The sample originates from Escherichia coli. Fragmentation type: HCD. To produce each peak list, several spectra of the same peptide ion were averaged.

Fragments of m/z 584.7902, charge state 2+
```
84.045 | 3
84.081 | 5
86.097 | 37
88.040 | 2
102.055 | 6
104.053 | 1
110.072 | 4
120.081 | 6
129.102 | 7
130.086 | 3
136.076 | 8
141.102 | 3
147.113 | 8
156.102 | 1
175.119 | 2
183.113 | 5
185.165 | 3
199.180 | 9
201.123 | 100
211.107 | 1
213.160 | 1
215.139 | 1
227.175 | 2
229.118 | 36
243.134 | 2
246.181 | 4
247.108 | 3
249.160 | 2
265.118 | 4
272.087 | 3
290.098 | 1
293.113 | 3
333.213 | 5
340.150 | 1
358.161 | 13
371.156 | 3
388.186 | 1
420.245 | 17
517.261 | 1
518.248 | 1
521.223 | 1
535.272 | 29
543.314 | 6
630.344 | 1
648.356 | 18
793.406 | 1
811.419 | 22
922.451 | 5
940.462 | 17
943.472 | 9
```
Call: DLEYLN[Deamidated]SSVK, probability 0.99
Mods: deamidation on N6
Monoisotopic mass: 1167.5659 Da
Cleavages seen: 8 of 9
Species: Escherichia coli
Residues the ladder does not order: D1-L2
Peak labels: 84.045 = immonium E-H2O | 84.081 = immonium K-NH3 | 86.097 = immonium L/I | 88.040 = a1 | 102.055 = immonium E | 129.102 = y1-H2O | 130.086 = y1-NH3 | 136.076 = immonium Y | 147.113 = y1 | 201.123 = a2 | 211.107 = b2-H2O | 215.139 = int LE-CO | 229.118 = b2 | 243.134 = int LE | 246.181 = y2 | 265.118 = int EY-CO | 272.087 = int N[Deamidated]SS-H2O | 290.098 = int N[Deamidated]SS | 293.113 = int EY | 333.213 = y3 | 340.150 = b3-H2O | 358.161 = b3 | 420.245 = y4 | 517.261 = y5-H2O | 518.248 = y5-NH3 | 521.223 = b4 | 535.272 = y5 | 630.344 = y6-H2O | 648.356 = y6 | 793.406 = y7-H2O | 811.419 = y7 | 922.451 = y8-H2O | 940.462 = y8